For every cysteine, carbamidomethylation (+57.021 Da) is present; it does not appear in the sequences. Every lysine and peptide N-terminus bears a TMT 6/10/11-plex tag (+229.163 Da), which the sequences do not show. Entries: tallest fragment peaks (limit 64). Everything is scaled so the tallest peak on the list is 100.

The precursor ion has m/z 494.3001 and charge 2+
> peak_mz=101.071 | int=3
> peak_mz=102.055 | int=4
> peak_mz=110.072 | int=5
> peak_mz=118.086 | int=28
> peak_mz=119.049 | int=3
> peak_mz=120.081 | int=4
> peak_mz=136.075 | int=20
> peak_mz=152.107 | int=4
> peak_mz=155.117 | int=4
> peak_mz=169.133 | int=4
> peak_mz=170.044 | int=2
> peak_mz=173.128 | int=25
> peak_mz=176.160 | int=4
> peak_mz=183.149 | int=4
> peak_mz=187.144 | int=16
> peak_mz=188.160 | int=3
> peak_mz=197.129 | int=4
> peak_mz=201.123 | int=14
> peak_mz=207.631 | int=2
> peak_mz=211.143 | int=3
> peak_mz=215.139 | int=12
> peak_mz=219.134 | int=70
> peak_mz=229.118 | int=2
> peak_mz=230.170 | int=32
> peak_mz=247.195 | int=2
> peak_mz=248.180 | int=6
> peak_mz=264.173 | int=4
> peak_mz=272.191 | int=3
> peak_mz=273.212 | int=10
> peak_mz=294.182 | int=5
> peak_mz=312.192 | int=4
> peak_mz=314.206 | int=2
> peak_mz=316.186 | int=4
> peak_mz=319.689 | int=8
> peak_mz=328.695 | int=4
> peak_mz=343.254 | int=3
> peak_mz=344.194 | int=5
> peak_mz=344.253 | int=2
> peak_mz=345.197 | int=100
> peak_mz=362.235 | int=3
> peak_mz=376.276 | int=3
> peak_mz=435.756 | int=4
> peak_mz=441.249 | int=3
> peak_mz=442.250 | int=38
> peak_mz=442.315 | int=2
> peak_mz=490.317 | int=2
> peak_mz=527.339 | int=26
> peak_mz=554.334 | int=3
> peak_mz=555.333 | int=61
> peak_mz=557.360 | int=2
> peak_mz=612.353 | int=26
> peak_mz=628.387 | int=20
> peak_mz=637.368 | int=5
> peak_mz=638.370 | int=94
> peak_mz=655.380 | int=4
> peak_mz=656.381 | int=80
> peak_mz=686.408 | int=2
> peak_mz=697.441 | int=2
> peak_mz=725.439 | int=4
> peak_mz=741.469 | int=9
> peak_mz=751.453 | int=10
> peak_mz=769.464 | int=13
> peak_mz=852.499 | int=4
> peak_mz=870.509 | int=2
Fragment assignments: [(118.086, "y_1"), (183.149, "int(PL-CO)"), (187.144, "int(LT-CO)"), (197.129, "int(LT-H2O)"), (201.123, "y_2-H2O"), (211.143, "int(PL)"), (215.139, "int(LT)"), (219.134, "y_2"), (230.170, "cleaved tag"), (294.182, "int(PLT-H2O)"), (312.192, "int(PLT)"), (314.206, "y_3-H2O"), (316.186, "int(TIT)"), (345.197, "b_1"), (442.250, "b_2"), (527.339, "a_3"), (555.333, "b_3"), (628.387, "a_4"), (638.370, "b_4-H2O"), (656.381, "b_4"), (741.469, "a_5"), (751.453, "b_5-H2O"), (769.464, "b_5"), (852.499, "b_6-H2O"), (870.509, "b_6")]
Proposed peptide: DPLTITV, 0.99
Modified residues: only the fixed ones
Molecular formula: C42[13C]4H79N8[15N]O14
Calculated monoisotopic mass: 986.5851 Da
Share of listed intensity explained: 77%
Cleavages seen: 6 of 6
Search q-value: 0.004
Source protein: Complement C3 (C3, Q2UVX4)
Specificity: one end was not made by the enzyme
Order not fixed by the main ion series: none

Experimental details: Sample source (organism): Bos taurus. The sample: material: serum. Protein cleavage by trypsin. The instrument was Q Exactive.